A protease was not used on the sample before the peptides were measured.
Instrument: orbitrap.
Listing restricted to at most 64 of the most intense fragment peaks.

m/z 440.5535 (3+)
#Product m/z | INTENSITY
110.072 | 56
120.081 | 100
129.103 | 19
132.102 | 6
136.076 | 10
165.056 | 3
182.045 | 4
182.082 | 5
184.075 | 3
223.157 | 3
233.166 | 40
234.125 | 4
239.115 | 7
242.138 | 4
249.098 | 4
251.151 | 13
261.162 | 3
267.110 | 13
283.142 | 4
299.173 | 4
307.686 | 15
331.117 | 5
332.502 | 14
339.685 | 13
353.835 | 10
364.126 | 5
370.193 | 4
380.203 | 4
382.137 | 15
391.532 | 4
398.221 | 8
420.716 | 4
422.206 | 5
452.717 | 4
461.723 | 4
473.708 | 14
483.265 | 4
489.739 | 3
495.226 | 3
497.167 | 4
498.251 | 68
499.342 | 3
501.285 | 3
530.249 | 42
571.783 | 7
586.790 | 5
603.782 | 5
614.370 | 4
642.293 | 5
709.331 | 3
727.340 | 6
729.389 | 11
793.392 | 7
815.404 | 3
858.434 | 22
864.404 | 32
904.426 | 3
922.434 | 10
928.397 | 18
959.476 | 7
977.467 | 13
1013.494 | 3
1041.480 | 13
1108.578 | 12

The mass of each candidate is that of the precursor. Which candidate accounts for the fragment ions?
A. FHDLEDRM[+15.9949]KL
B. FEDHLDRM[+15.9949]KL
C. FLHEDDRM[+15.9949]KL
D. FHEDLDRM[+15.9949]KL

FLHEDDRM[+15.9949]KL, option C.

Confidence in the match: very high, 99%
Fragment annotation: 110.072 (immonium H); 120.081 (immonium F); 132.102 (y(1)); 223.157 (int(LH-CO)); 233.166 (a(2)); 239.115 (int(HE-CO)); 249.098 (int(HE-H2O)); 251.151 (int(LH)); 261.162 (b(2)); 267.110 (int(HE)); 307.686 (y(5)-CH4SO(2+)); 339.685 (y(5)(2+)); 353.835 (y(8)(3+)); 364.126 (int(HED-H2O)); 382.137 (int(HED)); 391.532 (y(9)(3+)); 398.221 (b(3)); 452.717 (y(7)-H2O(2+)); 461.723 (y(7)(2+)); 497.167 (int(HEDD)); 498.251 (y(8)-CH4SO(2+)); 530.249 (y(8)(2+)); 586.790 (y(9)(2+)); 642.293 (b(5)); 729.389 (y(6)-CH4SO); 793.392 (y(6)); 858.434 (y(7)-CH4SO); 904.426 (y(7)-H2O); 922.434 (y(7)); 1041.480 (y(8)-H2O); 1108.578 (y(9)-CH4SO)